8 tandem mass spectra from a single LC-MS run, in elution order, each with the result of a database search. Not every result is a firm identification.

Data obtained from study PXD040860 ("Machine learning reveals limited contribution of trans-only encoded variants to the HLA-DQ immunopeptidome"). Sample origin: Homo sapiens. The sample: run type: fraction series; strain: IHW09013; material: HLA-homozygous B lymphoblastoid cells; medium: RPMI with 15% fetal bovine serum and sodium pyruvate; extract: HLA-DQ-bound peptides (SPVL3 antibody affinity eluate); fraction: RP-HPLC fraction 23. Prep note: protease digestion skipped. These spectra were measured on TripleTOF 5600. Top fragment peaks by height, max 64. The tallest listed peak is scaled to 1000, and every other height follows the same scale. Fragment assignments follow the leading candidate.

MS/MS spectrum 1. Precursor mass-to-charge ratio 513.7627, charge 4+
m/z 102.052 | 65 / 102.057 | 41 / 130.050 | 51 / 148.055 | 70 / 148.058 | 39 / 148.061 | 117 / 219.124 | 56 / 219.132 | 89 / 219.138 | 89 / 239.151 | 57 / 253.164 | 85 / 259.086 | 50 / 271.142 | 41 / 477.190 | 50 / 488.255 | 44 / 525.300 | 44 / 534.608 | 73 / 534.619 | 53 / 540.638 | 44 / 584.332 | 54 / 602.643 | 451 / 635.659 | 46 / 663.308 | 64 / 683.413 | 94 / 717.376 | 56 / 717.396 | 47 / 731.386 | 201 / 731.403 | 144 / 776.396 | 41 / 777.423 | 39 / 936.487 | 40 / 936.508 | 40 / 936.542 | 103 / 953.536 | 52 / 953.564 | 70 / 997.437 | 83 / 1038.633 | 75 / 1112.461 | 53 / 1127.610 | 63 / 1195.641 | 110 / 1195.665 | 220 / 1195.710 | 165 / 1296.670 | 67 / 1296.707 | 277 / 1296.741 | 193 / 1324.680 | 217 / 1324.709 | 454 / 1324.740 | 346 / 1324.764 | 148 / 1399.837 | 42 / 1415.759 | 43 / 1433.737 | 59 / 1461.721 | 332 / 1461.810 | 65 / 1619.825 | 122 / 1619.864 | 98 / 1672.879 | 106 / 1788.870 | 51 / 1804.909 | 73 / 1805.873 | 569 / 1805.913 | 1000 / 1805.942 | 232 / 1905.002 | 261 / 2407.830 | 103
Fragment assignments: 148.061 y1 +E | 953.536 b7 | 1195.665 b9 +IE | 1324.709 b10 +E | 731.386 b11 2+ +H | 1619.825 b13 +AS | 1805.913 b15 +AD | 602.643 b15 3+ | 1905.002 b16 +V | 635.659 b16 3+ | 130.050 y1-H2O | 253.164 b2-NH3 | 936.508 b7-NH3 | 525.300 b8-NH3 2+ | 1672.879 b14-H2O | 1788.870 b15-NH3 | 1296.707 a10
Potential peptides: {"IRNWIRNIEEHASADVE": 0.90}
PTMs: none
Neutral mass: 2051.022 Da

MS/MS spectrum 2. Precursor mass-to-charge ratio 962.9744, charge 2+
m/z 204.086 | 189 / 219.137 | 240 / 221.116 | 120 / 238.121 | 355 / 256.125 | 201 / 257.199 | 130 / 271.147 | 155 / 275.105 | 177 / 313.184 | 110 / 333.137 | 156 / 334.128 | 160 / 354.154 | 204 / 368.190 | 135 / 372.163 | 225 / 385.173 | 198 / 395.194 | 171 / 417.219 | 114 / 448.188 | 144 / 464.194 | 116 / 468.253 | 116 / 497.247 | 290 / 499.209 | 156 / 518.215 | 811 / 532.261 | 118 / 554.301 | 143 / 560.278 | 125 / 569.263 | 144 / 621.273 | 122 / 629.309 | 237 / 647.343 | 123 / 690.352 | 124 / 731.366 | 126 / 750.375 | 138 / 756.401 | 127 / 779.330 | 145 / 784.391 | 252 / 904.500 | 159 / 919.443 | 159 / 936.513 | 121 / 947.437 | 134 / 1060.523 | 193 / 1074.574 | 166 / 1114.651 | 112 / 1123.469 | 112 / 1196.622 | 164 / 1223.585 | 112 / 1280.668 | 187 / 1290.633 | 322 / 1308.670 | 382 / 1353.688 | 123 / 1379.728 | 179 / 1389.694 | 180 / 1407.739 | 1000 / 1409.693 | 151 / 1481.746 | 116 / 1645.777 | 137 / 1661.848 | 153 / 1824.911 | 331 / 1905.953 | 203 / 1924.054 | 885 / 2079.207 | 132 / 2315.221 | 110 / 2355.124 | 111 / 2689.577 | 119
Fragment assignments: 334.128 y3 +AED | 518.215 y5 +PS | 919.443 y15 2+ | 372.163 b3 +SFH | 784.391 b6 +KFH | 947.437 b7 +Y | 1060.523 b8 +L | 1308.670 b10 +TF | 1407.739 b11 +V | 354.154 b3-H2O | 629.309 b5-H2O | 1290.633 b10-H2O | 1389.694 b11-H2O | 756.401 a6 | 1280.668 a10 | 1379.728 a11 | 385.173 int(PSAE)
Potential peptides: {"SFHKFHYLTFVPSAED": 0.99}
PTMs: none
Neutral mass: 1923.934 Da

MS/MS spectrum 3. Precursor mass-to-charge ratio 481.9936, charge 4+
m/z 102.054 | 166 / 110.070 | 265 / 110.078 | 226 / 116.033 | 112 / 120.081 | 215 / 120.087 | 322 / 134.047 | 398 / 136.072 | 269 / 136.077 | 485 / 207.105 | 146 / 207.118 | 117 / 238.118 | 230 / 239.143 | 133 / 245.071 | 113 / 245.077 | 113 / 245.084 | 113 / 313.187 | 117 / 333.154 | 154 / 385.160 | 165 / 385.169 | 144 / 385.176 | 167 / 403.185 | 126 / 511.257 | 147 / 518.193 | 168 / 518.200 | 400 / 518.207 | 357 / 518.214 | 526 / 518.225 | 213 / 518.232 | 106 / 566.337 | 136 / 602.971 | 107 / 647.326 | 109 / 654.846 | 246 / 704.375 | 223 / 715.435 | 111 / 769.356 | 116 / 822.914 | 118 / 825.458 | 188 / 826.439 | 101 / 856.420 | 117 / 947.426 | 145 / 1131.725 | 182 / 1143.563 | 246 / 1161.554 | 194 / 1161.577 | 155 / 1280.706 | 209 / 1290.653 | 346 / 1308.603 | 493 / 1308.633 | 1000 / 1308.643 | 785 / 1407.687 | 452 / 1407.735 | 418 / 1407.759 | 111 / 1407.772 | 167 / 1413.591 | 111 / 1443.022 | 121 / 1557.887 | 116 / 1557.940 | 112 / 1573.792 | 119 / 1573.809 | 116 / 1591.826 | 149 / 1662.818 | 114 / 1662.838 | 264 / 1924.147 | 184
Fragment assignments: 134.047 y1 +D | 518.207 y5 | 647.326 b5 | 1161.577 b9 | 1308.643 b10 +F | 1407.735 b11 +V | 704.375 b11 2+ | 1591.826 b13 +PS | 1662.838 b14 +A | 116.033 y1-H2O | 245.077 y2-H2O | 1143.563 b9-H2O | 1290.653 b10-H2O | 1573.792 b13-H2O | 822.914 b14-H2O 2+ | 385.169 int(PSAE) | 102.054 immonium E | 110.070 immonium H | 120.081 immonium F | 136.077 immonium Y
Potential peptides: {"SFHKFHYLTFVPSAED": 0.90}
PTMs: none
Neutral mass: 1923.945 Da

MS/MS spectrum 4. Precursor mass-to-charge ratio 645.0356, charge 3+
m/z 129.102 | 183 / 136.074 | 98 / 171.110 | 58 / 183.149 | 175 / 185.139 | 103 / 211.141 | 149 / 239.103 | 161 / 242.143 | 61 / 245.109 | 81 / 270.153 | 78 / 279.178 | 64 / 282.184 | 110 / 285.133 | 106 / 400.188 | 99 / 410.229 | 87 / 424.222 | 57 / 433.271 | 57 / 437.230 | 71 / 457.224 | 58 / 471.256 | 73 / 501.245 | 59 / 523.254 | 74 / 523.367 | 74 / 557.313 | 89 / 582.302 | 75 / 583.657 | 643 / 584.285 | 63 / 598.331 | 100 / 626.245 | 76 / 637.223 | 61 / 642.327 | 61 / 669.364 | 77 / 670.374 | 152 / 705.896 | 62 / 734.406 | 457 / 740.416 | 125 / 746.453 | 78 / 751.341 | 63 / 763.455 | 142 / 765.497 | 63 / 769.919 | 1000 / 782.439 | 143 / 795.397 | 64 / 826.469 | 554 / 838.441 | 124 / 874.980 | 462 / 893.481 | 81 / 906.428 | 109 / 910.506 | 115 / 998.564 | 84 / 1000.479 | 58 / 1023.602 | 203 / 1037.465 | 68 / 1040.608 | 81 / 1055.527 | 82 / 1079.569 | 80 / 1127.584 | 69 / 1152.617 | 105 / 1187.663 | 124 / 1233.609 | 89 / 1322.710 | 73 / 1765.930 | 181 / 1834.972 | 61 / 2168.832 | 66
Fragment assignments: 245.109 y2 +PE | 557.313 y4 +RR | 670.374 y11 2+ | 705.896 y12 2+ +A | 734.406 y13 2+ +G | 769.919 y14 2+ +A | 826.469 y15 2+ +L | 874.980 y16 2+ +P | 910.506 y17 2+ +A | 282.184 b3 +LAP | 270.153 y4-H2O 2+ | 1152.617 y9-NH3 | 1322.710 y11-NH3 | 746.453 b9-H2O
Potential peptides: {"LAPLAGAGLELQLERRPE": 0.99}
PTMs: none
Neutral mass: 1932.085 Da

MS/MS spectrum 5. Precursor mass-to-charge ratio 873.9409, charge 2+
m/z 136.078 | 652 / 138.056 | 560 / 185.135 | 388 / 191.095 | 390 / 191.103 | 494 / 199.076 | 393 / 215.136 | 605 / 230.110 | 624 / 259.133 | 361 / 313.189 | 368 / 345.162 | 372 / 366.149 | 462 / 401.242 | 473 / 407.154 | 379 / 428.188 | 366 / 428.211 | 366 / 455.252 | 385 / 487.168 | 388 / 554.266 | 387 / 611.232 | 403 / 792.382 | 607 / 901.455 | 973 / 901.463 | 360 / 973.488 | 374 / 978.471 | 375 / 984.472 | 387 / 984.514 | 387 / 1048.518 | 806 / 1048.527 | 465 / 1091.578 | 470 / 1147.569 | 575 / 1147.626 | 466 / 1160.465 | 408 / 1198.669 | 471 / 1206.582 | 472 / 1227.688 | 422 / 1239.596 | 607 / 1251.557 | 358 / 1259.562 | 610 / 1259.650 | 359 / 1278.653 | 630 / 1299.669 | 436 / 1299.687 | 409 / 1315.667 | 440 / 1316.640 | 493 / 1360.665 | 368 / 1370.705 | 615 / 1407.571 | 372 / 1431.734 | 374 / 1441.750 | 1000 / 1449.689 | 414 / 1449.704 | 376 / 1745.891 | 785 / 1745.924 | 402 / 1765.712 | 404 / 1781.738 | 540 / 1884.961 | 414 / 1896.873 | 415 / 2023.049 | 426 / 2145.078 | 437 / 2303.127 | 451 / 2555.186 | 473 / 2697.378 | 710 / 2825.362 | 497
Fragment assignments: 191.103 y2 +TA | 978.471 y9 | 1206.582 y11 +DL | 1449.689 y13 +NE | 1299.669 b11 | 1370.705 b12 +A | 1441.750 b13 +A
Potential peptides: {"IALNEDLRSWTAADTA": 0.60, "LALNEDLRSWTAADTA": 0.25}
Neutral mass: 1745.867 Da

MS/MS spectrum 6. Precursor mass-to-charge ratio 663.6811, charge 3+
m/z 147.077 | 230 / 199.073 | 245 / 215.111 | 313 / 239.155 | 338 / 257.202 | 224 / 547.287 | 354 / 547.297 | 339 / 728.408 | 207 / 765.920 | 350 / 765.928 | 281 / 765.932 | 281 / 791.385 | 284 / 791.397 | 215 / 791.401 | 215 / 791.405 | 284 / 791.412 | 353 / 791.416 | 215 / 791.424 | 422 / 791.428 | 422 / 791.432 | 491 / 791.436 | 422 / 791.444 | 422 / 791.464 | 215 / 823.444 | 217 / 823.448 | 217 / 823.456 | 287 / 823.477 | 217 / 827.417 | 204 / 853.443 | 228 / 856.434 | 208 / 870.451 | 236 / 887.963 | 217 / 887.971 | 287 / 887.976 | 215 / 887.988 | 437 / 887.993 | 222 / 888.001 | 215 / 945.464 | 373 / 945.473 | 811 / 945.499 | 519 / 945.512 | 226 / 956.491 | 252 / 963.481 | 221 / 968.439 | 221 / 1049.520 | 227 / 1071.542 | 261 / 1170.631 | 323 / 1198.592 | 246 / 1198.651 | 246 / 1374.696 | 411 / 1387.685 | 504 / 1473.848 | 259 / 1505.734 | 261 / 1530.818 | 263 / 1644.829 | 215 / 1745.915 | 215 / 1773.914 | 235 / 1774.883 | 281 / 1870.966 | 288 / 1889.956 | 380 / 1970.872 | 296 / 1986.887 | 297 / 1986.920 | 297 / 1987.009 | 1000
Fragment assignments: 547.297 y4 | 791.416 y6 +PF | 1473.848 y13 | 765.932 y14 2+ +G | 823.444 y15 2+ +D | 887.963 y16 2+ +E | 1889.956 y17 +D | 945.473 y17 2+ | 1198.592 b12 | 728.408 y13-H2O 2+
Potential peptides: {"VDEDGVVRGASIPFQFRP": 0.90}
PTMs: none
Neutral mass: 1988.021 Da

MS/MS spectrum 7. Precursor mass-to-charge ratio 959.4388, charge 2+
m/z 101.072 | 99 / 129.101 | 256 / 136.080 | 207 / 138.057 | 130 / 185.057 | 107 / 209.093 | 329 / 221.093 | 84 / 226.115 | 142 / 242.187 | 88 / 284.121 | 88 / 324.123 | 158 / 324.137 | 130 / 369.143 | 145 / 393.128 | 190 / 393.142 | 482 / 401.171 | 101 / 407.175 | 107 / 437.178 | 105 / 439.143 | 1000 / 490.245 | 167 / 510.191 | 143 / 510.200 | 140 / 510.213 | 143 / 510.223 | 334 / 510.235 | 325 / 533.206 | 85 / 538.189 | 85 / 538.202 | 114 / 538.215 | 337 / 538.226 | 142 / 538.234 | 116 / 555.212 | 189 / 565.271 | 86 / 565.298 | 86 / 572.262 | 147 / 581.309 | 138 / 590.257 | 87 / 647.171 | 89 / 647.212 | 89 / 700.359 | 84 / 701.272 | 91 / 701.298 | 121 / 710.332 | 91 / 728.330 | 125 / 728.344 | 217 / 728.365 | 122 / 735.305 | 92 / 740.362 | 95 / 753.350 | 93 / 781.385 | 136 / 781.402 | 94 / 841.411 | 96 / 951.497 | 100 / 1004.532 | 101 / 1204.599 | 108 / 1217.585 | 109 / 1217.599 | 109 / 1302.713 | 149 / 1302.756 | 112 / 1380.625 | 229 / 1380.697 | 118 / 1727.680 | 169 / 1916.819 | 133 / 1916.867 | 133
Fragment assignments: 490.245 y4 | 781.402 y6 +KY | 951.497 y8 +GI | 1217.585 y10 +YC | 1380.625 y11 +Y | 740.362 y12 2+ +V | 209.093 b2 +[-17.0265]-QP | 324.123 b3 +D | 439.143 b4 +D | 538.215 b5 +V | 701.272 b6 +Y | 510.213 a5
Potential peptides: {"[-17.0265]-QPDDVYYCGIKYIKDD": 0.99}
PTMs: cyclisation to pyroglutamate on the N-terminus
Neutral mass: 1916.863 Da

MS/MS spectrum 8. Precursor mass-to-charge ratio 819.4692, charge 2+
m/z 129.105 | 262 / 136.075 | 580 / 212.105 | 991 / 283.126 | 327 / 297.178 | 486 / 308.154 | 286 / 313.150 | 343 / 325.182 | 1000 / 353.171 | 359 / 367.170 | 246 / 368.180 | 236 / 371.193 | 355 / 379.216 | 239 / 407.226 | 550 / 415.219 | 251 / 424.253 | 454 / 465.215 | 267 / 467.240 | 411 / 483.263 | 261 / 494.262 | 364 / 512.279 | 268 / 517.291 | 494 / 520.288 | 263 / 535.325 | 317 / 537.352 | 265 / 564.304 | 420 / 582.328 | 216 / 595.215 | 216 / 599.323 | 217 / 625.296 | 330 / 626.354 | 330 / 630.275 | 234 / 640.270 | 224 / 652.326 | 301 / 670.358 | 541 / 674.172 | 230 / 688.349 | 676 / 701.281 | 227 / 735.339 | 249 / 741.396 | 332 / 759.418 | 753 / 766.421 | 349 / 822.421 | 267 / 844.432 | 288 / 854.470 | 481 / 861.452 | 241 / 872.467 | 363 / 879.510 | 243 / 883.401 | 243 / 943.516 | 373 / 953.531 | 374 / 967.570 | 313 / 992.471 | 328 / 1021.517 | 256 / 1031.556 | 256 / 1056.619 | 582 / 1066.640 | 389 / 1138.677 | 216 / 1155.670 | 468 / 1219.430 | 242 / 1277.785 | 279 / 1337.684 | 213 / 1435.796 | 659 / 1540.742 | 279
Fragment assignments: 517.291 y5 | 688.349 y7 +GN | 872.467 y9 +LA | 943.516 y10 +A | 1056.619 y11 +I | 1155.670 y12 +V | 483.263 b5 | 582.328 b6 +V | 1435.796 b15 | 371.193 y4-H2O | 670.358 y7-H2O | 741.396 y8-H2O | 854.470 y9-H2O | 520.288 y11-NH3 2+ | 564.304 b6-H2O | 766.421 b16-NH3 2+ | 424.253 int(PNIV)
Potential peptides: {"ASPNIVIALAGNKADLA": 0.90}
PTMs: none
Neutral mass: 1636.924 Da